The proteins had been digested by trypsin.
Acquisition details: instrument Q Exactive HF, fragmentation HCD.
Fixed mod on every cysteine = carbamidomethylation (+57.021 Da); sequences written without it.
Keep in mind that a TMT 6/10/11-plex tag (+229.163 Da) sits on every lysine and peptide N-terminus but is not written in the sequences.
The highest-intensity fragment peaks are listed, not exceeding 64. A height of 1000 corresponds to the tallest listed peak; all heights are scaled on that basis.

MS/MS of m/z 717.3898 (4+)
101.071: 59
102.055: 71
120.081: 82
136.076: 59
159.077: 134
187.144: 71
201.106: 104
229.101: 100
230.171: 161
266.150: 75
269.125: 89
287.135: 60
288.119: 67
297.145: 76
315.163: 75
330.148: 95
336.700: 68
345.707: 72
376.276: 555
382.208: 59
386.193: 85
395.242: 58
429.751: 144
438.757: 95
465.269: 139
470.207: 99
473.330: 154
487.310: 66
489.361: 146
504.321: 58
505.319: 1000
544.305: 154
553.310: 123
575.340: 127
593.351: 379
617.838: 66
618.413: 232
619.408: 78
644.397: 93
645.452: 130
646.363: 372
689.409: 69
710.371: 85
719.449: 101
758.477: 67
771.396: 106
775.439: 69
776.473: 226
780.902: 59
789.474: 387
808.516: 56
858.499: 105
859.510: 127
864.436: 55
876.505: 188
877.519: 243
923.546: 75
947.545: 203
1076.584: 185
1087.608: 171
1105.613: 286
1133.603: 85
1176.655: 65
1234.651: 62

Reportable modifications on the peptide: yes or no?
No modifications to list.

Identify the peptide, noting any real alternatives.
YLSPVSAEGTQGGTIAPMTGTIEK
ID confidence: high
Lower-ranked matches: none close

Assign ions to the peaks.
376.28 -> y_1, 505.32 -> y_2, 719.45 -> y_4, 776.47 -> y_5, 877.52 -> y_6, 1105.61 -> y_8, 553.31 -> y_8 2+, 1176.66 -> y_9, 593.35 -> b_3, 789.47 -> b_5, 876.51 -> b_6, 947.55 -> b_7, 1076.58 -> b_8, 1133.60 -> b_9, 1234.65 -> b_10, 487.31 -> y_2-H2O, 859.51 -> y_6-H2O, 1087.61 -> y_8-H2O, 544.31 -> y_8-H2O 2+, 575.34 -> b_3-H2O, 858.50 -> b_6-H2O, 159.08 -> internal SA, 201.11 -> internal PM-CO, 229.10 -> internal PM, 269.13 -> internal GTQ-H2O, 287.14 -> internal GTQ, 288.12 -> internal SAE, 330.15 -> internal PMT, 101.07 -> imm(Q), 102.06 -> imm(E), 136.08 -> imm(Y), 230.17 -> whole tag

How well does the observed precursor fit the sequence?
Taking 717.3873 as the calculated m/z, the error equals +3.5 ppm.

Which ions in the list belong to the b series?
b3, b5, b6, b7, b8, b9 and b10.

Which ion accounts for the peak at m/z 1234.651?
The ion b_10 accounts for m/z 1234.651: the first 10 residues (YLSPVSAEGT), charge 1+.

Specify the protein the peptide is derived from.
Methylcrotonoyl-CoA carboxylase subunit alpha, mitochondrial (Mccc1, Q5I0C3), residues 632 to 655.